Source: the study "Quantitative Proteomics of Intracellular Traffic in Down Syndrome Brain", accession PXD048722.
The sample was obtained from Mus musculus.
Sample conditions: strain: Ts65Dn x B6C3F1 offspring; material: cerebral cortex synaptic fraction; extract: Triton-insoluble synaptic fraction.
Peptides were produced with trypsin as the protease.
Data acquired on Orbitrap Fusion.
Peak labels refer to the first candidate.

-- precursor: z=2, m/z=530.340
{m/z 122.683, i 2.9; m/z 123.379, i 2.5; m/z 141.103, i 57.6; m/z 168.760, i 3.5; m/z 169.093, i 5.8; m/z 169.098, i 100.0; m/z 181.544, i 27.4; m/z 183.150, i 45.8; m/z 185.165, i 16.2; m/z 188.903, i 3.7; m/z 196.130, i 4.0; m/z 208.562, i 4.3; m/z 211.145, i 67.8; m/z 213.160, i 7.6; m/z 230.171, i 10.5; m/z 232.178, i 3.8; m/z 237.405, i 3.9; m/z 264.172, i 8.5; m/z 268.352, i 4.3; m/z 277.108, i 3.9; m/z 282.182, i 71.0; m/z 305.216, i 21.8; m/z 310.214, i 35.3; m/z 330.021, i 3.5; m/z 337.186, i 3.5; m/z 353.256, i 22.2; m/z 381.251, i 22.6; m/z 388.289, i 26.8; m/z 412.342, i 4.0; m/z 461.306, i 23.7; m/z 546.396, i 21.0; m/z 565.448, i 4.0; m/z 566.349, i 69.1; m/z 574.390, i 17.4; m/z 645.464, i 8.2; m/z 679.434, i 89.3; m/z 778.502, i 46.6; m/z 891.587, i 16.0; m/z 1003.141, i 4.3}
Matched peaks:
566.35	y2
679.43	y3
778.50	y4
891.59	y5
169.10	b2
282.18	b3
381.25	b4
264.17	b3-18
141.10	a2
353.26	a4
183.15	int PL-28
185.17	int LV-28
211.15	int PL
213.16	int LV
310.21	int PLV
546.40	int LK(tmtpro)
645.46	int VLK(tmtpro)
305.22	intact tag
Best candidate: APLVLK(tmtpro)D [probable, 90%]
Theoretical neutral mass: 1058.6660 Da | Backbone bonds with an ion: 4 of 6 | Source protein: Parkinson disease protein 7 homolog (Park7, Q99LX0) | Species: Mus musculus | Precursor neutral mass: 1058.665 Da | Order not shown by the fragments: A1-P2, K6-D7